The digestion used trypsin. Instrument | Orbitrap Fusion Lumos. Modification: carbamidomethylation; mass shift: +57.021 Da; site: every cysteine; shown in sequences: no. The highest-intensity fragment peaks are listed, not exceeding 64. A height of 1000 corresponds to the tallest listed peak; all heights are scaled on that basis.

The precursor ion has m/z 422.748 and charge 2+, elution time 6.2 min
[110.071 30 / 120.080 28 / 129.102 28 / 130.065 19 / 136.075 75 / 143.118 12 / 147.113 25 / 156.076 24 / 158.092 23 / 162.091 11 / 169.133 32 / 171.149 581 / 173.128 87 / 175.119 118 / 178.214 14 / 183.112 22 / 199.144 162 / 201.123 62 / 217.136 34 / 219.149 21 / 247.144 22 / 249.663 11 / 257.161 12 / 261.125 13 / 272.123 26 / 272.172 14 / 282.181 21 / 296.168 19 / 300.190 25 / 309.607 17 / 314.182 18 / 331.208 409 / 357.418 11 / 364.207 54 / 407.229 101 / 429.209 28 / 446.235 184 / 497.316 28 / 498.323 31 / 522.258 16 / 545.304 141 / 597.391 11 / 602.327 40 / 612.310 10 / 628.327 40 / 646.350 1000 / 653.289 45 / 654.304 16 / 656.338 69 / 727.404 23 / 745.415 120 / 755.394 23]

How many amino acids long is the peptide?
The peptide is 8 residues long.

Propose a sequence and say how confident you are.
VVTVDGVR (confidence 0.99)

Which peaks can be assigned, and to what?
- 175.119: y1 +R
- 331.208: y3 +GV
- 446.235: y4 +D
- 545.304: y5 +V
- 646.350: y6 +T
- 745.415: y7 +V
- 199.144: b2 +VV
- 300.190: b3 +T
- 158.092: y1-NH3
- 257.161: y2-NH3
- 314.182: y3-NH3
- 429.209: y4-NH3
- 727.404: y7-H2O
- 364.207: y7-H2O++
- 282.181: b3-H2O
- 171.149: a2
- 173.128: internal VT-CO
- 183.112: internal VT-H2O
- 201.123: internal VT
- 272.123: internal VDG

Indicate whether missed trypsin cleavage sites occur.
No missed cleavages.